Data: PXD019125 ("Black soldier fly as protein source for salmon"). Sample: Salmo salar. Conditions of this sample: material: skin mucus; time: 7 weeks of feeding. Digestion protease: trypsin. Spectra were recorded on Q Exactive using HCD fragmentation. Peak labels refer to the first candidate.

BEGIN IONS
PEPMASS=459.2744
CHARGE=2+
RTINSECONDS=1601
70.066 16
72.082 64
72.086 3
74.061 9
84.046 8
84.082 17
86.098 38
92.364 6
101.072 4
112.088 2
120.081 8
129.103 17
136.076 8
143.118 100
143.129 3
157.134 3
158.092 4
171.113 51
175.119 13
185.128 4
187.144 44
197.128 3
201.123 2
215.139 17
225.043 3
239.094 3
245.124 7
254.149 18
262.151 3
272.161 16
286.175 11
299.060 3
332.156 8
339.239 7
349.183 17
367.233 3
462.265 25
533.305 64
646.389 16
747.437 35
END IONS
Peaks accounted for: y1 at 175.119, y2 at 262.151, y3 at 349.183, y4 at 462.265, y5 at 533.305, y6 at 646.389, y7 at 747.437, b2 at 171.113, b3 at 272.161, y1-NH3 at 158.092, y2-NH3 at 245.124, y3-NH3 at 332.156, b3-H2O at 254.149, b4-H2O at 367.233, a2 at 143.118, int(LA-CO) at 157.134, int(LA) at 185.128, int(TL-CO) at 187.144, int(TL-H2O) at 197.128, int(VT) at 201.123, int(TL) at 215.139, int(TLA) at 286.175, V immonium at 72.082, T immonium at 74.061, L/I immonium at 86.098, R-NH3 immonium at 112.088
Proposed sequence: AVTLALSSR, confident, 99%
Elemental formula: C39H72N12O13 | Calculated monoisotopic mass: 916.5342 Da | Precursor error: +0.1 ppm | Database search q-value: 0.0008 | Protein match: Mucin-5AC (LOC106587462, A0ABM3E1Z7) | Measured neutral mass: 916.534 Da